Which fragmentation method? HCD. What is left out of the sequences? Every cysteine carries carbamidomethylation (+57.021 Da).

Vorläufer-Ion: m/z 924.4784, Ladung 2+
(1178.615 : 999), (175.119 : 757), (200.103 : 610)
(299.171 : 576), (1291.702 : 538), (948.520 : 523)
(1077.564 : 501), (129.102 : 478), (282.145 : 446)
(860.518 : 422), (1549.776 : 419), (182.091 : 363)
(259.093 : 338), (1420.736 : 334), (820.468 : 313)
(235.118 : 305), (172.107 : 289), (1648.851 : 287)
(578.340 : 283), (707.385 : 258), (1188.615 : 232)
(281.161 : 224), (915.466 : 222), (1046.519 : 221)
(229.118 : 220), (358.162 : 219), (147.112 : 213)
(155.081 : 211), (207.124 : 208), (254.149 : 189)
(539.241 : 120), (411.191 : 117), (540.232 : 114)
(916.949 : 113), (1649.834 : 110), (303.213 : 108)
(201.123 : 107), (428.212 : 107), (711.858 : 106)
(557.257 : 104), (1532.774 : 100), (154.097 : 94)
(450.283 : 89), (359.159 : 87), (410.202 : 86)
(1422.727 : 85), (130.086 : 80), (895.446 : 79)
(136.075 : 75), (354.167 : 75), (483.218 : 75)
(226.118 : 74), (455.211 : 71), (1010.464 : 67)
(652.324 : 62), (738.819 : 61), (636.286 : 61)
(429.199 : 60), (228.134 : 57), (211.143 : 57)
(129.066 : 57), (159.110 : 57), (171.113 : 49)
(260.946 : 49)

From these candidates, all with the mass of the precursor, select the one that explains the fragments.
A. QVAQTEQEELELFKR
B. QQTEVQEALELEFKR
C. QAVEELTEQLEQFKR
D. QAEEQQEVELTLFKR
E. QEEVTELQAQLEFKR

QAVEELTEQLEQFKR, candidate C. b and y ions matched: 6 for A, 3 for B, 17 for C, 5 for D and 4 for E.

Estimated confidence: 99%
Peak identities:
171.113  int(AV)
172.107  a2
175.119  y1
182.091  b2-H2O
200.103  b2
201.123  int(VE-CO)
229.118  int(VE)
259.093  int(EE)
281.161  b3-H2O
282.145  b3-NH3
299.171  b3
303.213  y2
358.162  int(VEE)
410.202  b4-H2O
411.191  b4-NH3
428.212  b4
429.199  int(AVEE)
450.283  y3
539.241  b5-H2O
540.232  b5-NH3
557.257  b5
578.340  y4
652.324  b6-H2O
707.385  y5
820.468  y6
915.466  parent-H2O^2
948.520  y7
1010.464  b9-H2O
1077.564  y8
1178.615  y9
1291.702  y10
1420.736  y11
1532.774  y12-NH3
1549.776  y12
1648.851  y13